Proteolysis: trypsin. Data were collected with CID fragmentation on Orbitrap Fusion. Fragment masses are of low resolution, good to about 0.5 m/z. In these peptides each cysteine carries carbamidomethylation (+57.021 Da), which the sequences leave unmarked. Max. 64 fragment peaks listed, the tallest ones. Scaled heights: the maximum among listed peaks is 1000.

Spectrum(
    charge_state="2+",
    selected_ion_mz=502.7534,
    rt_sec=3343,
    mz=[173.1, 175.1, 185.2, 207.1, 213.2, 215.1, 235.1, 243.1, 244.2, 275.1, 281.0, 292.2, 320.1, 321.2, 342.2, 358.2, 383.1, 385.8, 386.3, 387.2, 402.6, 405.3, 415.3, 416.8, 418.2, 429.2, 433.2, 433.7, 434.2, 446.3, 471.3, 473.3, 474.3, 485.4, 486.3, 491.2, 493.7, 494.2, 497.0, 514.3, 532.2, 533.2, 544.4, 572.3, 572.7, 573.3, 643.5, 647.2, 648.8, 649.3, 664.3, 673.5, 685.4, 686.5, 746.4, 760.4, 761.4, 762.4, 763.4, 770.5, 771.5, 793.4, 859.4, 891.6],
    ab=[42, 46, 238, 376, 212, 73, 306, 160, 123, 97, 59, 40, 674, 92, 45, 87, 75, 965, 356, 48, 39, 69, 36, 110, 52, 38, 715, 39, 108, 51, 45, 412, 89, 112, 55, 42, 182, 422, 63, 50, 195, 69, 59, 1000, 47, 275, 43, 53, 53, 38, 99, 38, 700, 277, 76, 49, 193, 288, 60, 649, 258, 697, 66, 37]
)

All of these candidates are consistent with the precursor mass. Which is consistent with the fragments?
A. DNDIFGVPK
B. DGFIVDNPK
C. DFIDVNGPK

Which one? B, DGFIVDNPK. Matches among the b and y ions: 2 for A, 12 for B and 5 for C.

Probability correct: 99%
Ion assignments: y5 572.3, b4 433.2, y6 685.4, b3 320.1, precursor-H2O²⁺ 494.2, y4 473.3, y6+i 686.5, b5 532.2, b7 761.4, y2 244.2, y7²⁺ 416.8, y4+i 474.3, y3 358.2, a4 405.3, b5+i 533.2, b6 647.2, b5-H2O 514.3, b2 173.1, a3 292.2